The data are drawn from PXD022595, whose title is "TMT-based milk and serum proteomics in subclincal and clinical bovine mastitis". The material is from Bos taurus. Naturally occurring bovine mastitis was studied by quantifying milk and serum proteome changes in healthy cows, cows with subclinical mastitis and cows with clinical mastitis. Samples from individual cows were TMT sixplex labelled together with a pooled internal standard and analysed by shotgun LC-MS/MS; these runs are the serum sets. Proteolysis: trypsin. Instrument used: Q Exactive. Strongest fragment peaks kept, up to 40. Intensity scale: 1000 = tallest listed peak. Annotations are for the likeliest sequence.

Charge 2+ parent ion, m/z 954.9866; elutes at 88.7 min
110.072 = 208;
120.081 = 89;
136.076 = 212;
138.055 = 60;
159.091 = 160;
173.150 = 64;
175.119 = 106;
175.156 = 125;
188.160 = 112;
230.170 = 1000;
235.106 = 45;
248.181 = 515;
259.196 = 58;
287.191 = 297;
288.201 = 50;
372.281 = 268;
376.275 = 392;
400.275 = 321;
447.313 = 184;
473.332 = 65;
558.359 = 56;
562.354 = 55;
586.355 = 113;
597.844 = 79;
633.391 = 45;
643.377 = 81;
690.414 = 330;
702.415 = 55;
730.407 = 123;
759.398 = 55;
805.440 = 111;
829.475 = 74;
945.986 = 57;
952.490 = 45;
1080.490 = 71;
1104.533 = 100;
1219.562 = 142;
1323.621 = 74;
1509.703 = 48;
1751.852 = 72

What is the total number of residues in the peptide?
It contains 13 residues.

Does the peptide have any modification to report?
Yes, this peptide carries a TMT 6/10/11-plex tag on the N-terminus, carbamidomethylation on C7 and a TMT 6/10/11-plex tag on K13.

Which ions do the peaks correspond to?
159.09 (Imm-W), 230.17 (cleaved tag), 259.20 (a1), 287.19 (b1), 372.28 (a2), 376.28 (y1), 400.28 (b2), 447.31 (y2), 558.36 (a3), 586.36 (b3), 633.39 (y3), 643.38 (b4), 690.41 (y4), 702.42 (a5), 730.41 (b5), 805.44 (y5), 829.48 (b6), 945.99 (prec-H2O^2), 1080.49 (y7), 1104.53 (b8), 1219.56 (b9), 1323.62 (y10), 1509.70 (y11)

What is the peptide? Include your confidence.
* [+229.1629]-GIWGSVC[+57.0215]DDGWAK[+229.1629] (confidence 99%)

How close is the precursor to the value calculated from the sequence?
Since the calculated m/z is 954.9876, the error works out to -1.0 ppm.

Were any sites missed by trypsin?
No site was missed.